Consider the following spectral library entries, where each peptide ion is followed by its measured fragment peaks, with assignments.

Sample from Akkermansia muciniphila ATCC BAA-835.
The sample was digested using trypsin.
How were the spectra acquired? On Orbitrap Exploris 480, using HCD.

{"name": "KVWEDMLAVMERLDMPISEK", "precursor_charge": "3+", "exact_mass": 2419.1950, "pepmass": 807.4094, "mz_array": [129.102, 1097.032, 120.081, 1146.560, 363.186, 1003.989, 573.325, 147.112, 896.458, 704.366, 939.462, 731.376, 173.128, 183.149, 774.394, 801.738, 1098.497, 858.933, 709.876, 597.972, 143.118, 228.172, 136.076, 587.335, 798.444, 882.443, 130.086, 1122.591, 924.446, 881.958, 171.112, 847.940, 801.425, 258.143, 211.145, 159.092, 101.071, 102.055, 104.053, 816.437, 760.390, 986.502, 652.858, 925.467, 276.157, 101.108, 759.894, 1122.115, 705.379, 1089.561, 1518.788, 995.496, 973.491, 859.953, 1029.533, 1489.723, 1137.569, 217.135, 976.523, 414.251, 719.335, 1348.683, 1072.550, 1064.551], "intensity_array": [1.000, 0.471, 0.217, 0.166, 0.158, 0.152, 0.140, 0.140, 0.131, 0.124, 0.124, 0.123, 0.115, 0.114, 0.106, 0.100, 0.100, 0.097, 0.097, 0.084, 0.082, 0.081, 0.077, 0.077, 0.074, 0.073, 0.072, 0.070, 0.070, 0.067, 0.066, 0.066, 0.063, 0.062, 0.060, 0.058, 0.056, 0.056, 0.052, 0.050, 0.050, 0.049, 0.049, 0.048, 0.048, 0.048, 0.048, 0.047, 0.047, 0.047, 0.046, 0.046, 0.045, 0.043, 0.042, 0.041, 0.041, 0.040, 0.039, 0.039, 0.039, 0.038, 0.038, 0.038], "ann": ["y1-H2O", "y18^2", "", "y19^2", "y3", "y17^2", "y5", "y1", "", "y6", "y16^2", "", "", "", "", "parent-NH3^3", "", "b14^2", "", "", "internal AV-CO", "b2", "", "", "", "", "y1-NH3", "", "b15^2", "y15^2", "internal AV", "", "b13^2", "y2-H2O", "b2-NH3", "immonium W", "", "immonium E", "immonium M", "y14^2", "y13^2 isotope", "", "", "", "y2", "a1", "y13^2", "", "", "", "y13", "y17-NH3^2", "b8", "", "b17^2", "", "b19^2", "", "", "b3", "", "y11", "b9", ""]}
Conf.: 99%

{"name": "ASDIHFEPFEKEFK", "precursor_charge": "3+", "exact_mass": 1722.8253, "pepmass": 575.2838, "mz_array": [827.409, 924.484, 110.071, 669.330, 129.102, 294.181, 462.745, 800.356, 826.903, 131.081, 680.361, 1200.593, 147.113, 551.319, 729.320, 120.081, 1053.532, 274.104, 783.382, 256.093, 159.076, 366.179, 405.214, 1054.513, 453.209, 551.939, 725.871, 285.134, 414.176, 524.247, 671.315, 130.086, 642.288, 423.224, 551.602, 446.556, 631.307, 778.369, 251.150, 600.276, 113.071, 396.166, 277.121, 249.123, 102.055, 907.435, 1035.508, 828.425, 217.134, 496.250, 527.263, 240.135, 276.170, 662.344, 660.325, 1044.481, 359.191, 425.215, 374.171, 613.297, 201.123, 502.267, 484.585, 643.306], "intensity_array": [1.000, 0.870, 0.776, 0.757, 0.719, 0.661, 0.603, 0.577, 0.558, 0.457, 0.444, 0.440, 0.353, 0.325, 0.318, 0.303, 0.300, 0.299, 0.291, 0.291, 0.280, 0.263, 0.257, 0.239, 0.233, 0.231, 0.230, 0.229, 0.215, 0.214, 0.212, 0.203, 0.202, 0.202, 0.194, 0.184, 0.182, 0.169, 0.167, 0.160, 0.158, 0.154, 0.149, 0.138, 0.138, 0.137, 0.137, 0.137, 0.135, 0.133, 0.130, 0.124, 0.124, 0.124, 0.120, 0.117, 0.110, 0.109, 0.108, 0.107, 0.107, 0.100, 0.100, 0.096], "ann": ["y13^2 isotope", "y7", "immonium H", "y10^2", "y1-H2O", "y2", "y7^2", "b7", "y13^2", "a2", "y5", "y9", "y1", "y4", "", "immonium F", "y8", "b3", "y12^2", "b3-H2O", "b2", "internal DIH", "y3-H2O", "", "internal SDIH", "y13^3 isotope", "y11^2", "internal HF", "internal HFE", "b5", "b6", "y1-NH3", "", "y3", "y13^3", "", "internal PFEKE", "", "internal IH", "", "", "internal HFE-H2O", "internal FE", "internal FE-CO", "immonium E", "", "y8-H2O", "", "", "a5", "y8^2", "", "y2-H2O", "", "y10-H2O^2", "b9", "", "", "internal FEP", "", "", "internal PFEK", "", ""]}
Conf.: 99%

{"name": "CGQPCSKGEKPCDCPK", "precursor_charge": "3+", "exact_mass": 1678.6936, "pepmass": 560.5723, "mz_array": [696.309, 129.102, 723.415, 732.894, 101.071, 776.412, 527.297, 662.263, 178.064, 216.134, 161.038, 597.338, 362.211, 976.424, 464.542, 687.303, 532.294, 244.165, 501.554, 647.783, 440.265, 640.851, 488.932, 596.276, 742.374, 347.175, 626.363, 684.366, 289.097, 829.404, 957.502, 1193.665, 501.225, 186.087, 198.123, 730.355, 471.257, 169.133, 1045.447, 331.635, 751.826, 1148.450, 602.261, 539.278, 261.102, 254.114, 811.394, 197.129, 554.985, 652.774, 416.197, 790.357, 343.161, 977.410, 1025.563, 542.279, 226.155, 554.640, 201.069, 133.043, 530.275, 938.536, 185.092, 767.411], "intensity_array": [1.000, 0.829, 0.710, 0.478, 0.293, 0.234, 0.223, 0.208, 0.206, 0.185, 0.182, 0.175, 0.158, 0.146, 0.141, 0.137, 0.119, 0.117, 0.114, 0.111, 0.109, 0.102, 0.102, 0.100, 0.099, 0.098, 0.095, 0.094, 0.094, 0.094, 0.079, 0.073, 0.073, 0.072, 0.071, 0.068, 0.065, 0.062, 0.062, 0.058, 0.055, 0.050, 0.048, 0.047, 0.045, 0.044, 0.043, 0.043, 0.043, 0.043, 0.042, 0.042, 0.042, 0.041, 0.040, 0.038, 0.038, 0.038, 0.038, 0.037, 0.037, 0.037, 0.037, 0.036], "ann": ["y13^2", "y1-H2O", "", "", "immonium Q", "", "", "y6", "", "", "b2", "", "", "y9", "y13^3", "y13-H2O^2", "", "y2", "", "y12^2", "", "", "", "y11^2", "", "y3", "", "", "b3", "", "", "", "", "", "", "", "", "", "", "y6^2", "y14-NH3^2", "", "internal PCSKGE", "", "a3", "", "", "", "", "", "internal PCSK", "y7", "", "", "", "", "y2-H2O", "", "", "a2", "", "", "", ""]}
Conf.: 99%

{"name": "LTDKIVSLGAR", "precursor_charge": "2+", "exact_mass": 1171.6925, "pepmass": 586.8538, "mz_array": [602.362, 715.446, 129.102, 503.293, 958.568, 244.129, 571.345, 530.312, 458.261, 577.849, 843.542, 544.254, 226.119, 422.275, 187.144, 175.119, 110.071, 479.787, 215.139, 553.336, 345.226, 670.413, 303.177, 345.177, 440.251, 1059.622, 312.156, 416.263, 559.277, 473.766, 578.832, 330.166, 357.213, 143.118, 535.305, 722.300, 591.264, 521.307, 197.128, 142.122, 217.136, 327.164, 516.262, 459.259, 543.349, 687.374, 532.732, 565.754, 570.336, 328.200, 928.527, 296.123, 569.347, 243.132, 557.328, 209.093, 286.150, 158.093, 1003.448, 486.268, 468.247, 112.087, 560.295, 815.434], "intensity_array": [1.000, 0.749, 0.447, 0.395, 0.275, 0.230, 0.210, 0.197, 0.174, 0.163, 0.158, 0.154, 0.133, 0.133, 0.126, 0.122, 0.118, 0.108, 0.092, 0.084, 0.079, 0.068, 0.068, 0.067, 0.065, 0.063, 0.063, 0.059, 0.058, 0.056, 0.051, 0.048, 0.043, 0.042, 0.042, 0.039, 0.039, 0.037, 0.037, 0.036, 0.035, 0.034, 0.034, 0.034, 0.033, 0.033, 0.031, 0.030, 0.030, 0.029, 0.028, 0.028, 0.027, 0.026, 0.025, 0.024, 0.022, 0.022, 0.021, 0.021, 0.021, 0.020, 0.020, 0.019], "ann": ["y6", "y7", "", "y5", "y9", "internal DK", "b5", "y10^2", "b4", "parent-H2O^2", "y8", "", "", "y8^2", "a2", "y1", "", "y9^2", "b2", "b5-H2O", "", "b6", "y3", "internal TDK", "b4-H2O", "y10", "b3-H2O", "y4", "", "", "", "b3", "internal DKI", "", "", "", "", "y10-H2O^2", "b2-H2O", "", "", "internal TDK-H2O", "", "", "a5", "", "", "", "", "", "", "", "", "", "", "", "y3-NH3", "y1-NH3", "", "y5-NH3", "", "immonium R-NH3", "", ""]}
Conf.: 99%